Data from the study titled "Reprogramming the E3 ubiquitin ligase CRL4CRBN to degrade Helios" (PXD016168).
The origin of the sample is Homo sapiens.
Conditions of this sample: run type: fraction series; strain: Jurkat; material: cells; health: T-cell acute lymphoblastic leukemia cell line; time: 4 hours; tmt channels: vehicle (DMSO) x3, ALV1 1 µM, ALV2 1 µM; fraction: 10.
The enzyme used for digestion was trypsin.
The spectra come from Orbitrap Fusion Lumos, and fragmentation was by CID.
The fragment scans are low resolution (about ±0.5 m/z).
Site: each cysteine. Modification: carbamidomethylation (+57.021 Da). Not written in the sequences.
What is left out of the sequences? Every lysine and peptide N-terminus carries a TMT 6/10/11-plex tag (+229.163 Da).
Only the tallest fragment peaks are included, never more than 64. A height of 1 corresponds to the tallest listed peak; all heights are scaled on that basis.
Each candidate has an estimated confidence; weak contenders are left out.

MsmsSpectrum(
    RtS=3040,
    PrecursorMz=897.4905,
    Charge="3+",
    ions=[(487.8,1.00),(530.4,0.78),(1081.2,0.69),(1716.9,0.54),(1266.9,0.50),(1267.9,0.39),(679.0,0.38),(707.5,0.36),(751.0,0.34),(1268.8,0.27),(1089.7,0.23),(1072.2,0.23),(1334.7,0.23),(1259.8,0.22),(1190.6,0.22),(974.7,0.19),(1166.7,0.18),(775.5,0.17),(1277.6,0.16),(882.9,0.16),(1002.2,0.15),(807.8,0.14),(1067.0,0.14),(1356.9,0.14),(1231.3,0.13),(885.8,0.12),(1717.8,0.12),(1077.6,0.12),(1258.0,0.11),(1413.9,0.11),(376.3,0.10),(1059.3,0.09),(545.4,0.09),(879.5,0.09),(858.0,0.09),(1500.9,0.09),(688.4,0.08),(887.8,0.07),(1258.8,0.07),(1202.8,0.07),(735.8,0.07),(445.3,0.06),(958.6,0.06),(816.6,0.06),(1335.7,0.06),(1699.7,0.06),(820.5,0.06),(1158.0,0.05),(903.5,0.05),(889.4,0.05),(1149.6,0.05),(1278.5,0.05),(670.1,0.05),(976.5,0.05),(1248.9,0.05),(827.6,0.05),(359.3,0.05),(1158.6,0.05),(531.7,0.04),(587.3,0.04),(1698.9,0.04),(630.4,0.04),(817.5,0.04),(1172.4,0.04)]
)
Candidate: EGNGTSNSTLSGPGLDSKPGK
Reliability: 0.99
Other contenders: none in contention
Mods: only the fixed ones
Mass error: +0.2 ppm
Explained intensity: 72%
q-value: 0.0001
Protein match: Mediator of RNA polymerase II transcription subunit 1 (MED1, Q15648)
Location: 974-994
Organism: Homo sapiens
Measured neutral mass: 2689.450 Da
Fragment annotation: 376.3 = y_1, 530.4 = y_3, 887.8 = y_4, 974.7 = y_5, 487.8 = y_5^2+, 1089.7 = y_6, 545.4 = y_6^2+, 1202.8 = y_7, 1259.8 = y_8, 1356.9 = y_9, 679.0 = y_9^2+, 1413.9 = y_10, 707.5 = y_10^2+, 1500.9 = y_11, 751.0 = y_11^2+, 807.8 = y_12^2+, 858.0 = y_13^2+, 1002.2 = y_16^2+, 1166.7 = y_20^2+, 587.3 = b_4, 688.4 = b_5, 775.5 = b_6, 889.4 = b_7, 445.3 = b_7^2+, 976.5 = b_8, 1077.6 = b_9, 1190.6 = b_10, 1277.6 = b_11, 1334.7 = b_12, 1716.9 = b_16, 1698.9 = b_16-H2O, 1072.2 = b_18-H2O^2+ or y_18-H2O^2+, 1081.2 = b_18^2+ or y_18^2+, 1278.5 = b_11 M+1, 1335.7 = b_12 M+1, 1717.8 = b_16 M+1